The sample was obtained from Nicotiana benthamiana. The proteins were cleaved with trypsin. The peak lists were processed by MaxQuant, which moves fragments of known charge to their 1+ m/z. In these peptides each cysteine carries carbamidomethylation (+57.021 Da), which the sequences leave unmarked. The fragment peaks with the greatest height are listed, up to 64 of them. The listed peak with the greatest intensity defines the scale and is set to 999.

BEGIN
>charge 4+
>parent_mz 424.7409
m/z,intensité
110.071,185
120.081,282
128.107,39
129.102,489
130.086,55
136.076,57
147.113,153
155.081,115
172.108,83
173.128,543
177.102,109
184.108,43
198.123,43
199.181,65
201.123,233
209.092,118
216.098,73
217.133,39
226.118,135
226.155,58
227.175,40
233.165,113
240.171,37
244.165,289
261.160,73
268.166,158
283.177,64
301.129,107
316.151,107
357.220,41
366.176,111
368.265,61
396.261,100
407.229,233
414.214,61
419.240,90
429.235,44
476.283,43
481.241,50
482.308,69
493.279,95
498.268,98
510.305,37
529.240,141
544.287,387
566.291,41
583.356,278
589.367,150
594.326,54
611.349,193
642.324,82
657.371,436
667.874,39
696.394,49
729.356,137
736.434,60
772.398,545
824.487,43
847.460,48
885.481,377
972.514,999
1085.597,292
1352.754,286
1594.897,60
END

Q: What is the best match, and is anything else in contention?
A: TNKPGILSLDIHYPK
Assignment confidence: confident

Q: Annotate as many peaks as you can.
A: Imm-H at 110.071, y1-H2O at 129.102, y1-NH3 at 130.086, Imm-Y at 136.076, y1 at 147.113, int PG at 155.081, int LS-CO at 173.128, int IL-CO at 199.181, int LS at 201.123, b2 at 216.098, y2-H2O at 226.155, int IL at 227.175, y2 at 244.165, int PGI at 268.166, int KPG at 283.177, int HY at 301.129, int SLD at 316.151, int DIH at 366.176, int KPGI at 396.261, y3 at 407.229, int IHY at 414.214, y11(3+) at 419.240, int LSLD at 429.235, b5-NH3 at 481.241, b5 at 498.268, int DIHY at 529.240, y4 at 544.287, a6 at 583.356, b6-NH3 at 594.326, b6 at 611.349, y5 at 657.371, y12-H2O(2+) at 667.874, y6 at 772.398, y7 at 885.481, y8 at 972.514, y9 at 1085.597, y12 at 1352.754, y14 at 1594.897